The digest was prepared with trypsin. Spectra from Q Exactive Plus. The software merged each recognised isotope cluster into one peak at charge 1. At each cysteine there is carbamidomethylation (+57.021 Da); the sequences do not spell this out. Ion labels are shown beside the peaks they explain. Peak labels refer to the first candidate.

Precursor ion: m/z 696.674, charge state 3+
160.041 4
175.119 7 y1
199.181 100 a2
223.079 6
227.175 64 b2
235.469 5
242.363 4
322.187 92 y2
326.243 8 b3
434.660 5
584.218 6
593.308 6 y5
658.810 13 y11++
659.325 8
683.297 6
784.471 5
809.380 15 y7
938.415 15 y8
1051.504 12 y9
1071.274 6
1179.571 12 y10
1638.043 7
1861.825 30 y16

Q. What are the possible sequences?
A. LLVMDEAHQIESEVGDFR
Certainty: near certain
Runners-up: none

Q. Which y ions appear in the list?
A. y1, y2, y5, y7, y8, y9, y10, y11 and y16.

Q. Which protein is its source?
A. Putative DNA repair helicase XPD (xpd, A0A060HGS1), residues 200 to 217.

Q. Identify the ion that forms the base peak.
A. Ion a2 is the peak at m/z 199.181: the first 2 residues (LL), charge 1+, minus CO.

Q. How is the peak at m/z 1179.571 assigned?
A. Assignment for m/z 1179.571: y10, i.e. the last 10 residues (QIESEVGDFR), charge 1+.